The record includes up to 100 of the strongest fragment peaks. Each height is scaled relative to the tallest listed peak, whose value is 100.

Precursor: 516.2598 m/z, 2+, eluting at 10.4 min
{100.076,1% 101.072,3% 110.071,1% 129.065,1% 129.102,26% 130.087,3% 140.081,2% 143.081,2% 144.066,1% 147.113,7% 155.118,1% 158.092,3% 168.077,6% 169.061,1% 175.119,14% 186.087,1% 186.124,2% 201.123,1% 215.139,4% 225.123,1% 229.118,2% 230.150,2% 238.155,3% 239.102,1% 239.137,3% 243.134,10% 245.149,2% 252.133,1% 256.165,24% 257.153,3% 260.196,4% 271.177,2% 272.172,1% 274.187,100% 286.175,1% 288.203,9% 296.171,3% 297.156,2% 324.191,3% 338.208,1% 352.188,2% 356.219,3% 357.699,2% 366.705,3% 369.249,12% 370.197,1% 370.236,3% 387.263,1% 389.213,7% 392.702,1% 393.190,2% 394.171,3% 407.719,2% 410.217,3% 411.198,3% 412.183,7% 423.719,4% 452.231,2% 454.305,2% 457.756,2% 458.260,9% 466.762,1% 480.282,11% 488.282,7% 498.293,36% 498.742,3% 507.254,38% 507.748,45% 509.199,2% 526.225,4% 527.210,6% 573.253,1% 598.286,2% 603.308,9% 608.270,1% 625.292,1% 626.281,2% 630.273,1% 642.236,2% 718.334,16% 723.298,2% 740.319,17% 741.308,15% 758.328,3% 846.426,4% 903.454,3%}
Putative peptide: QGKDDVDVR (99%)
Mods: none | Theoretical neutral mass: 1030.5043 Da | Explained intensity: 58% | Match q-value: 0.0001 | Source protein: Ferredoxin--nitrite reductase, chloroplastic (Mp_3g24720, A0AAF6B4F9) | Protein positions: 143-151 | Protein's organism: Marchantia polymorpha | Measured neutral mass: 1030.505 Da
Assignments: 101.07 is a(1), 158.09 is a(2), 168.08 is b(2)-H2O, 169.06 is b(2)-NH3, 175.12 is y(1), 186.09 is b(2), 186.12 is int GK, 274.19 is y(2), 296.17 is b(3)-H2O, 297.16 is b(3)-NH3, 389.21 is y(3), 411.20 is b(4)-H2O, 412.18 is b(4)-NH3, 423.72 is y(7)++, 452.23 is y(8)++, 488.28 is y(4), 507.25 is p-H2O++, 507.75 is p-NH3++, 526.23 is b(5)-H2O, 527.21 is b(5)-NH3, 603.31 is y(5), 625.29 is b(6)-H2O, 626.28 is b(6)-NH3, 718.33 is y(6), 740.32 is b(7)-H2O, 741.31 is b(7)-NH3, 758.33 is b(7), 846.43 is y(7), 903.45 is y(8)

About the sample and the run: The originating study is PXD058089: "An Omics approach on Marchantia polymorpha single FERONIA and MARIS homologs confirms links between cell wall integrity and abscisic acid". The sample derives from Marchantia polymorpha. Sample details: run type: fraction series; material: thallus with rhizoids; pooled conditions: Tak-1, Tak-2, Mpfer-1, Mpmri-1; extract: strong cation exchange fractionation; fraction: SCX fraction 6. The proteins underwent trypsin digestion. Measured on Q Exactive Plus (HCD).